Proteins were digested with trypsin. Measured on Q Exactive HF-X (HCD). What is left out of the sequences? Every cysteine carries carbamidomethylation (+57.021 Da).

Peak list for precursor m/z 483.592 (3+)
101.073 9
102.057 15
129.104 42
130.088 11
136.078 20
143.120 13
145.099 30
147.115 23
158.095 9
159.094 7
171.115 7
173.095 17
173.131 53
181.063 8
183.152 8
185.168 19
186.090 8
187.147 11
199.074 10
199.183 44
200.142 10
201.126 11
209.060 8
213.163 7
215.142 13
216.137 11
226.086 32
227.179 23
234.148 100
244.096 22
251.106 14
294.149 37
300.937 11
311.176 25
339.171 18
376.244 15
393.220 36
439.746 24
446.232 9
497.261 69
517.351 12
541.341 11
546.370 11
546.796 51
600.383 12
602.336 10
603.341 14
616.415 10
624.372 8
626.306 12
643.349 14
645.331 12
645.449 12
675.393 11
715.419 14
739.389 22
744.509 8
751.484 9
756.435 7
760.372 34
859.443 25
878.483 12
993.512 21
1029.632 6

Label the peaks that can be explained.
147.115 y(1) +K | 234.148 y(2) +S | 446.232 y(4) +PD | 602.336 y(5) +R | 715.419 y(6) +L | 878.483 y(7) +Y | 439.746 y(7)^2 | 993.512 y(8) +D | 497.261 y(8)^2 | 546.796 y(9)^2 +V | 603.341 y(10)^2 +I | 244.096 b(2) +EN | 129.104 y(1)-H2O | 130.088 y(1)-NH3 | 216.137 y(2)-H2O | 226.086 b(2)-H2O | 339.171 b(3)-H2O | 102.057 a(1) | 136.078 imm(Y)

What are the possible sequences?
ENIVDYLRPDSK, probability 99%